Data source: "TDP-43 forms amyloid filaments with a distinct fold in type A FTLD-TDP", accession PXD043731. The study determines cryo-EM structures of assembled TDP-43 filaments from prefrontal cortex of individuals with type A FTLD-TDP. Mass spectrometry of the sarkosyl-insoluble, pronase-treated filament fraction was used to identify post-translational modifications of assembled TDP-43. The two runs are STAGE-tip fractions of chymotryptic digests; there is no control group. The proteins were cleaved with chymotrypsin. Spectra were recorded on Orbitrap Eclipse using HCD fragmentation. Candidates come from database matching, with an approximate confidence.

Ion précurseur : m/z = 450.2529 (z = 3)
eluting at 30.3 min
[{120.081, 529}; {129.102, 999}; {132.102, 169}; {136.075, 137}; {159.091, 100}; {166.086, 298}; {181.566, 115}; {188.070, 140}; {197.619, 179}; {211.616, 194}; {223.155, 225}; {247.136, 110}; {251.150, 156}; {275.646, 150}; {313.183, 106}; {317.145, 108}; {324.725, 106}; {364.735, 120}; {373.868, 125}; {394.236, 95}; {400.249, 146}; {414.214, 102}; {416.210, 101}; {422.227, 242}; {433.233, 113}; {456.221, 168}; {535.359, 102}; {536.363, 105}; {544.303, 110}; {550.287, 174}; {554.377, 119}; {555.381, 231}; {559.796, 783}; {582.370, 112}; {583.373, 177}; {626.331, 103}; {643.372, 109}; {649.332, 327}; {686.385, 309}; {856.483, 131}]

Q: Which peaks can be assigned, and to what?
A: 132.102 [y1], 211.616 [b3^2], 247.136 [b4^2], 275.646 [b5^2], 394.236 [a3], 422.227 [b3], 433.233 [y4], 456.221 [PRSD internal], 550.287 [b5], 559.796 [b10^2], 686.385 [y6], 856.483 [y8]

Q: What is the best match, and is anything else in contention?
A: RQHAGLPRSDVL (0.99)

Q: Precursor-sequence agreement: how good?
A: The theoretical m/z is 450.2530, which gives an error of -0.2 ppm.

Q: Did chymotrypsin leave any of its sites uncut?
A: Zero missed sites.